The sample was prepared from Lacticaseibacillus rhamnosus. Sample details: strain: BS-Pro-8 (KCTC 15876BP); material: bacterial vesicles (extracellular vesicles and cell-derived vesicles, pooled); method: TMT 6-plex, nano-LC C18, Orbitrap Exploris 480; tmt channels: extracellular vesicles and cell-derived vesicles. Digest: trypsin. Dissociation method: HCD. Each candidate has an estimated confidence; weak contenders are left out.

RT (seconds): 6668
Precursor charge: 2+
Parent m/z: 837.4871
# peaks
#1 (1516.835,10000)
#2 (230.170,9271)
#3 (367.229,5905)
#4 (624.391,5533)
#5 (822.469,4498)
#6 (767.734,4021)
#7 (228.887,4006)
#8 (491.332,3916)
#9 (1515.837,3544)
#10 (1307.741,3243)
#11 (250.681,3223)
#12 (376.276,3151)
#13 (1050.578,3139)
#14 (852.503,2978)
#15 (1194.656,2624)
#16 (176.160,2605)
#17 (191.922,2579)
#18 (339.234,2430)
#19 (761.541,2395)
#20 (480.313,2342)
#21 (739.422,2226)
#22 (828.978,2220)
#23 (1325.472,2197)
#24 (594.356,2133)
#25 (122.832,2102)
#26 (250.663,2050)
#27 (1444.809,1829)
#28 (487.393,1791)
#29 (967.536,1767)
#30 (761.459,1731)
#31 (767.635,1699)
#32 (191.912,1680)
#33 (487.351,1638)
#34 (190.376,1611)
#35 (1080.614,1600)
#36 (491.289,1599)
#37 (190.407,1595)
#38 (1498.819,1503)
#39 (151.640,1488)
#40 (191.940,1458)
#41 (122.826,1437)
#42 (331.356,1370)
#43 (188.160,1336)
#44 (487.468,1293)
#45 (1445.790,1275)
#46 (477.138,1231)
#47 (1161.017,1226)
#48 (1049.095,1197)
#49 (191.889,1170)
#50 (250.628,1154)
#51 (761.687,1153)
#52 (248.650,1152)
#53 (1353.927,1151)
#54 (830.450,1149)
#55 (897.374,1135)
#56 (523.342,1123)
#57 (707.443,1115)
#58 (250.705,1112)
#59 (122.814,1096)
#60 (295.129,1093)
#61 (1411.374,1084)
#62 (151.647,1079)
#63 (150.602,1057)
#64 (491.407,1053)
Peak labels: {"intact tag": 230.170, "a1": 339.234, "b1": 367.229, "y1": 376.276, "b2": 480.313, "y2": 523.342, "b3": 594.356, "y3": 624.391, "b4": 707.443, "y4": 739.422, "b5": 822.469, "prec-NH3^2+": 828.978, "y5": 852.503, "y6": 967.536, "b7": 1050.578, "y7": 1080.614, "y8": 1194.656, "y9": 1307.741}
Ranked matches:
#1 [+229.1629]-HLNLDIDTFK[+229.1629]: confident, 99%
Modified residues: a TMT 6/10/11-plex tag on the N-terminus and a TMT 6/10/11-plex tag on K10
Formula: C71[13C]8H126N16[15N]2O21
Share of listed intensity explained: 39%
Cleavages seen: 9 of 9
Order not shown by the fragments: none